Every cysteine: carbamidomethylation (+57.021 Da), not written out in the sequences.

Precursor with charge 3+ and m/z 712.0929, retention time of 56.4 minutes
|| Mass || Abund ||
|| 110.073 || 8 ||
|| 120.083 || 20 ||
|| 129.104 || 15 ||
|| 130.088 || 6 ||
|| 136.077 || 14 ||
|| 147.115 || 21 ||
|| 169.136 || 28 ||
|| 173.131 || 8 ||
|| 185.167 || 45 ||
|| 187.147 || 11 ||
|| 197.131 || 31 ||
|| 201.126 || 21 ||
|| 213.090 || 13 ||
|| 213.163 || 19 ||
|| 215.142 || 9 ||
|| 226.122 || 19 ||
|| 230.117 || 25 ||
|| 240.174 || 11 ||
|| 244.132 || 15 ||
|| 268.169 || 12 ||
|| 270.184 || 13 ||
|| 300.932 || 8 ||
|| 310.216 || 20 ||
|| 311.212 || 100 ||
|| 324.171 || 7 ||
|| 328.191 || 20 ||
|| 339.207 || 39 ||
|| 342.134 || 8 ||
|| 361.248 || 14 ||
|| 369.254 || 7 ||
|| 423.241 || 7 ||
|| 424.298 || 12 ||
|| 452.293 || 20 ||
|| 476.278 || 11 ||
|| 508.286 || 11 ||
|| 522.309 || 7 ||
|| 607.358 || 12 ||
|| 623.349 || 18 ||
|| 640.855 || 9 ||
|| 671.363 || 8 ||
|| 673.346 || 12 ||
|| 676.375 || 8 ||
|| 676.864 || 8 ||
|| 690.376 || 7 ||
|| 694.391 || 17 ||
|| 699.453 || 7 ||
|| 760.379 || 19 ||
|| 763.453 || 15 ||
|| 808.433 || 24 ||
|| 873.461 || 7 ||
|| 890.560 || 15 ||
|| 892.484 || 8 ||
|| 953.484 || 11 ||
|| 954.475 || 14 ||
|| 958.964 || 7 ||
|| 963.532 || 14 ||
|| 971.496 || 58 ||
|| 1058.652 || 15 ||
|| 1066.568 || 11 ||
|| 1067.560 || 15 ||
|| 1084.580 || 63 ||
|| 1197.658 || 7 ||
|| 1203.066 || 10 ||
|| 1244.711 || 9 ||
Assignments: 147.115 is y1, 763.453 is y7, 129.104 is y1-H2O, 890.560 is b9, 1058.652 is b11, 963.532 is y9, 270.184 is b3, 607.358 is y5, 508.286 is y4, 1244.711 is y12, 110.073 is imm(H), 892.484 is y8, 369.254 is b4, 699.453 is y7-CH4SO, 130.088 is y1-NH3
Rank 1: LGVVVVSHVPAIAEGVVTLM(ox)K (probable)
PTMs: oxidation on M20
Chemical formula: C97H168N24O27S
Theoretical neutral mass: 2133.2231 Da
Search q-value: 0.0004
Source protein: phosphoenolpyruvate--glycerone phosphotransferase (dhaM, A0AAW9K1T7)
Location: 4-24
Taxon: Carnobacterium maltaromaticum
Observed mass: 2133.257 Da

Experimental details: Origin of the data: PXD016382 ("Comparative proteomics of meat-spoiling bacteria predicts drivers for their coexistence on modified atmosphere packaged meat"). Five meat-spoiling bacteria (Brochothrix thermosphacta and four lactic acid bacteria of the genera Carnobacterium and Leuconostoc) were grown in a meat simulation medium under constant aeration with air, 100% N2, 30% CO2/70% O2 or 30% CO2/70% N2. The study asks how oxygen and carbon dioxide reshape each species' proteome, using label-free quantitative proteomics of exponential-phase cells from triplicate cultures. Experimental condition: material: bacterial cells; medium: meat simulation medium; time: exponential growth phase. For digestion, trypsin was used. Measured on Q Exactive HF-X (HCD).